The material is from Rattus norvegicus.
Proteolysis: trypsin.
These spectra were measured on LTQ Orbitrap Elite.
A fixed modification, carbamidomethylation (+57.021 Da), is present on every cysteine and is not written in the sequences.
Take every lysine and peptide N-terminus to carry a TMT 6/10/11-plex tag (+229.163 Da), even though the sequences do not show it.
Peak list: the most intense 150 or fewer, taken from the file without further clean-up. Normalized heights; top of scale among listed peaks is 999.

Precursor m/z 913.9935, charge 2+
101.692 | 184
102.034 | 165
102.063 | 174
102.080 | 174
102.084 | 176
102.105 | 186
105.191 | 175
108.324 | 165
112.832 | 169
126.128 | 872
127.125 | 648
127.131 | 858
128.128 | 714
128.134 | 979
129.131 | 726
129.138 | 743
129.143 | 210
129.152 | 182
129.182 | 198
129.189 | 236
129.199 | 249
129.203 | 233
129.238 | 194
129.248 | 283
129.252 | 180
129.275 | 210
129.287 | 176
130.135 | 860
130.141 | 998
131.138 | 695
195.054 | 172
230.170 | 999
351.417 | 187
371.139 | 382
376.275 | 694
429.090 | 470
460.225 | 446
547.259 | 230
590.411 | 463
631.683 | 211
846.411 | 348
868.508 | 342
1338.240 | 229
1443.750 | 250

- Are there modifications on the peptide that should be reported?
  No modifications to list.

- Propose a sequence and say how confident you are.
  #1 DDSIEGIYDTLK	0.99

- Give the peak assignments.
  126.128 → reporter ion
127.125 → reporter ion
127.131 → reporter ion
128.128 → reporter ion
128.134 → reporter ion
129.131 → reporter ion
129.138 → reporter ion
129.143 → reporter ion
130.135 → reporter ion
130.141 → reporter ion
131.138 → reporter ion
230.170 → intact tag
376.275 → y1
460.225 → b2
547.259 → b3
590.411 → y3
846.411 → b6
868.508 → y5

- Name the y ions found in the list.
  y1, y3 and y5.

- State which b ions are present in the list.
  b2, b3 and b6.

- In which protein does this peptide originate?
  Ribonucleoside-diphosphate reductase (Rrm1, A0A8I5Y915), residues 229 to 240.

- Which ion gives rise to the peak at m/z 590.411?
  What appears at m/z 590.411 is y3, namely the last 3 residues (TLK), charge 1+.